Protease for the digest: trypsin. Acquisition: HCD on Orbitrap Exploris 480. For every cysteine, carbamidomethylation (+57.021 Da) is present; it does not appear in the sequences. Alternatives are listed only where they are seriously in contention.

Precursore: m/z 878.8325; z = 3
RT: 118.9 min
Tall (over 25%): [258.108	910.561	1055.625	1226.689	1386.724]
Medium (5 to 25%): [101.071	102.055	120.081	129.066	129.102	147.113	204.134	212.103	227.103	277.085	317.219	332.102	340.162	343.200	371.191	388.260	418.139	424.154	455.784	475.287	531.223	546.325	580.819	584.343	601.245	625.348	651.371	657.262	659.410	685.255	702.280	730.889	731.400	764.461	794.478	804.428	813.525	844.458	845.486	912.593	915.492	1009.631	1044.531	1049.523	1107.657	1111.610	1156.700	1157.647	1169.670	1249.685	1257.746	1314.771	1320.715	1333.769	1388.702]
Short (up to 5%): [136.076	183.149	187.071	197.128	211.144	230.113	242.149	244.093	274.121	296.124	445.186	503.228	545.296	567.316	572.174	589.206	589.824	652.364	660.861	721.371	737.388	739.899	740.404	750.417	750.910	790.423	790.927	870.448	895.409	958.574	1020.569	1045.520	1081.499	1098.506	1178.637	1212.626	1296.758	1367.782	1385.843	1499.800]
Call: KVDQLPLPESAAAGTFVPPTIIEIK - confident, 99%
Modifications: none; Precursor mass error: +2.9 ppm; Matched intensity: 35%; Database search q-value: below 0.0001; Precursor neutral mass: 2633.476 Da; Residues the ladder does not order: K1-D3, Q4-L5, P6-L7, P8-E9, S10-A11, P18-I24
Identified fragments:
y1+: 147.11
y8+: 910.56
y8++: 455.78
y9+: 1009.63
y10+: 1156.70
y11+: 1257.75
y12+: 1314.77
b3+: 343.20
b5+: 584.34
b7+: 794.48
b9+: 1020.57
b11+: 1178.64
b11++: 589.82
b12+: 1249.69
b12++: 625.35
b13+: 1320.72
b13++: 660.86
b15++: 739.90
y1-H2O+: 129.10
y12-H2O+: 1296.76
y13-H2O+: 1367.78
b2-NH3+: 211.14
b5-NH3+: 567.32
b10-H2O++: 545.30
b11-H2O++: 580.82
b15-H2O++: 730.89
b16-H2O++: 804.43
internal-SAA-H2O: 212.10
internal-SAA: 230.11
internal-PPTIIE: 651.37
imm(Q): 101.07
imm(E): 102.06
imm(F): 120.08
b15++ isotope: 740.40